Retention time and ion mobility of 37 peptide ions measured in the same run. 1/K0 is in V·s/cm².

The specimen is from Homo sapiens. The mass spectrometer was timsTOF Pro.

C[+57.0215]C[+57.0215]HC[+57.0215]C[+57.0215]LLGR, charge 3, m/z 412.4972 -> 1/K0 0.780, RT 22.6 min
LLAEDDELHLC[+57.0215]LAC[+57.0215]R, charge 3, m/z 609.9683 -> 1/K0 0.880, RT 63.4 min
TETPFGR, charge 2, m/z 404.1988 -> 1/K0 0.755, RT 27.1 min
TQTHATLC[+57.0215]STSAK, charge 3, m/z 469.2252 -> 1/K0 0.785, RT 12.8 min
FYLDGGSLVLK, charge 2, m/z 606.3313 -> 1/K0 0.955, RT 71.4 min
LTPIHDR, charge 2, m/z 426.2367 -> 1/K0 0.792, RT 13.5 min
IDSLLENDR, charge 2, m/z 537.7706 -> 1/K0 0.882, RT 39.2 min
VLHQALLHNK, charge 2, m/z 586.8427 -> 1/K0 0.932, RT 17.7 min
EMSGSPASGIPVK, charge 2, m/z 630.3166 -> 1/K0 0.948, RT 38.8 min
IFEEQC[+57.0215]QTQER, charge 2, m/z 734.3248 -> 1/K0 0.979, RT 27.8 min
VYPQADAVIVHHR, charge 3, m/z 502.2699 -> 1/K0 0.780, RT 32.2 min
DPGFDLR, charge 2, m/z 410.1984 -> 1/K0 0.792, RT 42.7 min
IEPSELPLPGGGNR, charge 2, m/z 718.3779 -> 1/K0 0.967, RT 55.1 min
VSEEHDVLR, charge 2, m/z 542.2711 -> 1/K0 0.865, RT 20.5 min
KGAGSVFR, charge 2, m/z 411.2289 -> 1/K0 0.767, RT 4.0 min
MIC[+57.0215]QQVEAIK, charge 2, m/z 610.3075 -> 1/K0 0.955, RT 39.5 min
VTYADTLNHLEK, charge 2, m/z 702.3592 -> 1/K0 1.045, RT 43.4 min
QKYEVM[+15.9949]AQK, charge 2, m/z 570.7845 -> 1/K0 0.877, RT 9.9 min
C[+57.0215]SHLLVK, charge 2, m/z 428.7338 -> 1/K0 0.787, RT 15.1 min
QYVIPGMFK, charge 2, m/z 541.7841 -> 1/K0 0.879, RT 61.8 min
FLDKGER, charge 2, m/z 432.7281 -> 1/K0 0.829, RT 12.7 min
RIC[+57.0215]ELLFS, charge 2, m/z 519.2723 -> 1/K0 0.870, RT 61.4 min
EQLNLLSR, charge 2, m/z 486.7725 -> 1/K0 0.877, RT 45.3 min
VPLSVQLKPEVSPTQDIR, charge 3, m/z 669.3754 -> 1/K0 0.917, RT 59.0 min
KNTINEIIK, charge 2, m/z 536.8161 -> 1/K0 0.877, RT 29.7 min
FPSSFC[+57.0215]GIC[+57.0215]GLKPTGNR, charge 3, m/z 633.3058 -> 1/K0 0.870, RT 57.2 min
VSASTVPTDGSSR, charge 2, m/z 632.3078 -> 1/K0 0.919, RT 24.0 min
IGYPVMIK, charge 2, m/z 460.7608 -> 1/K0 0.818, RT 51.7 min
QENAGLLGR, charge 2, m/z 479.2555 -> 1/K0 0.828, RT 28.4 min
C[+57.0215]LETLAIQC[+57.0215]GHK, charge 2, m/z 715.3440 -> 1/K0 1.034, RT 37.4 min
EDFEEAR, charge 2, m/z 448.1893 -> 1/K0 0.813, RT 21.7 min
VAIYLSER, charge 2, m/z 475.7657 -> 1/K0 0.845, RT 41.5 min
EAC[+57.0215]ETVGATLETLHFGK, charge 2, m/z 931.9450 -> 1/K0 1.227, RT 64.6 min
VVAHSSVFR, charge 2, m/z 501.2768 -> 1/K0 0.850, RT 20.8 min
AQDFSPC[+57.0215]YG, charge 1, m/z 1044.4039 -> 1/K0 1.149, RT 42.2 min
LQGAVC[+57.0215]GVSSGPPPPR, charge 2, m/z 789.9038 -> 1/K0 1.040, RT 37.0 min
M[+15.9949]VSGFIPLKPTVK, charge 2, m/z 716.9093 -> 1/K0 1.030, RT 51.9 min